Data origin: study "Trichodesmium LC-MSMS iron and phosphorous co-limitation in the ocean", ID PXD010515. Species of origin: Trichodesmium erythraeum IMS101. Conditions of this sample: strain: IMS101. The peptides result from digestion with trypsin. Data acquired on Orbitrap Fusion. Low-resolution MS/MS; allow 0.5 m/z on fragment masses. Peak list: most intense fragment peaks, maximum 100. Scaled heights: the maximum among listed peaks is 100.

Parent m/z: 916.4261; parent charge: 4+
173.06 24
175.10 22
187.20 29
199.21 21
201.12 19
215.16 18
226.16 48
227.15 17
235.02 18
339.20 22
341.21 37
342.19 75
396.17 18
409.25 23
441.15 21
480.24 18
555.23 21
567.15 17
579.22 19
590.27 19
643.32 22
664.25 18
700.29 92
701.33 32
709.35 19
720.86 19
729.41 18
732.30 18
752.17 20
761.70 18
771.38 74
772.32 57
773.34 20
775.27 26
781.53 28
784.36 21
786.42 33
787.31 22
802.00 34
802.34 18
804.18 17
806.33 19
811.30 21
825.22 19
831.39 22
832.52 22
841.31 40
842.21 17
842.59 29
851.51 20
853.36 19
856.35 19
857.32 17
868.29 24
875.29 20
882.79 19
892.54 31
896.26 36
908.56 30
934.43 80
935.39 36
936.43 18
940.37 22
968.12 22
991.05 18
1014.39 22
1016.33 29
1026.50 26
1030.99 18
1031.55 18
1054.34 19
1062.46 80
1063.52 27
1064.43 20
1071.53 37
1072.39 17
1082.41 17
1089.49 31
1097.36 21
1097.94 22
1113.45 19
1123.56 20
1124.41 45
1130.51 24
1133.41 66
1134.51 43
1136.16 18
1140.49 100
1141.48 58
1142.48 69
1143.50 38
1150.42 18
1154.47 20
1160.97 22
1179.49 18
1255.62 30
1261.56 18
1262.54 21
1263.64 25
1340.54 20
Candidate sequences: {"SLFNAVAHGENPQDSATSVFSQNQAQYAGYAAYR": 0.90}
Molecular formula: C160H232N46O54 | Theoretical neutral mass: 3661.6822 Da | Share of listed intensity explained: 33% | Bond coverage: 14 of 33 | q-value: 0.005 | Protein: Monooxygenase, FAD-binding (Tery_2172, Q113C0) | Position in protein: 161-194 | Protein's organism: Trichodesmium erythraeum | Neutral mass: 3661.675 Da | Order not shown by the fragments: S1-L2, F3-E10, P12-S15, A16-N23, A32-Y33
Explained peaks: b11 = 1140.49; y6 = 700.29; y8 = 934.43; y9 = 1062.46; y7 = 771.38; y10 = 1133.41; b11 M+1 = 1141.48; y10 M+1 = 1134.51; b21-H2O++ = 1071.53; y8 M+1 = 935.39; y6 M+1 = 701.33; y9 M+1 = 1063.52; b10 = 1026.50; a2 = 173.06; y3 = 409.25; y5 = 643.32; y1 = 175.10; b15++ = 784.36; y23++ = 1262.54; b2 = 201.12; y11 = 1261.56; y4 = 480.24